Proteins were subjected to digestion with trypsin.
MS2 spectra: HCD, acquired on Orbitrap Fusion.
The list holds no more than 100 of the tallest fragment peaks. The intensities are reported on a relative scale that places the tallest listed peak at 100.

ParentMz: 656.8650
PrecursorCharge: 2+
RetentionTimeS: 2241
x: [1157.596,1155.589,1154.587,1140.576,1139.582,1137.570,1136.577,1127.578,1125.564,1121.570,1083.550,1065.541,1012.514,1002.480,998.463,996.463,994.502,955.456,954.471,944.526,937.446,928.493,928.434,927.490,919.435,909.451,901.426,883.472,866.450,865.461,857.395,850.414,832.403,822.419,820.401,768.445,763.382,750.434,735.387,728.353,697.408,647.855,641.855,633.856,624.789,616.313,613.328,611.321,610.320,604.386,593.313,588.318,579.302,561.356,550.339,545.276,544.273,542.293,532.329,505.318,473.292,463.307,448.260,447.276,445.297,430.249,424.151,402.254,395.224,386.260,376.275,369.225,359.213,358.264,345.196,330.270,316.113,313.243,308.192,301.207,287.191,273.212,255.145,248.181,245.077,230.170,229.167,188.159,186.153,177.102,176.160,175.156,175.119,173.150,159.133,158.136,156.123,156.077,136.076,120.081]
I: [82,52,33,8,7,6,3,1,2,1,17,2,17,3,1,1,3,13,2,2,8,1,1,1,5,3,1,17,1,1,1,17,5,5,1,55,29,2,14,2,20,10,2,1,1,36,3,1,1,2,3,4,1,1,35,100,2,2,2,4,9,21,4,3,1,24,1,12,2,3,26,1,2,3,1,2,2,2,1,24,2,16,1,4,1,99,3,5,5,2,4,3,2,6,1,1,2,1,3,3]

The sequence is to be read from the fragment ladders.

The precursor ion (m/z 656.8650, charge 2+) has a neutral mass of 1311.715 Da.

y ions in order from the C-terminus, measured from water plus a proton (19.018):
y1 376.275: +357.257 = K(+229.16)
y2 463.307: +87.032 = S
y3 550.339: +87.032 = S
y4 697.408: +147.069 = F
y5 768.445: +71.037 = A
y6 883.472: +115.027 = D
y7 1012.514: +129.042 = E
From the last y ion to the intact peptide (MH+): 300.21 = A with the terminal +229.16

Starting from a proton (1.007), the b series reads from the N-terminus:
b1 301.207: +300.200 = A with the terminal +229.16
b2 430.249: +129.042 = E
b3 545.276: +115.027 = D
b4 616.313: +71.037 = A
b5 763.382: +147.069 = F
b6 850.414: +87.032 = S
b7 937.446: +87.032 = S
Beyond the last b ion, up to the whole peptide (MH+, less water): 357.27 = K(+229.16)

(tmt)-AEDAFSSK(tmt) matches; calculated mass 1311.708 Da.

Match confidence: 0.90
Peak identities:
mz,ion
120.081,F immonium
230.170,cleaved tag
245.077,ED internal
273.212,a1
301.207,b1
316.113,EDA internal
358.264,y1-18
376.275,y1
402.254,a2
430.249,b2
445.297,y2-18
463.307,y2
532.329,y3-18
545.276,b3
550.339,y3
588.318,a4
616.313,b4
647.855,precursor-18(2+)
697.408,y4
735.387,a5
750.434,y5-18
763.382,b5
768.445,y5
822.419,a6
832.403,b6-18
850.414,b6
865.461,y6-18
866.450,y6-17
883.472,y6
909.451,a7
919.435,b7-18
937.446,b7
994.502,y7-18
1012.514,y7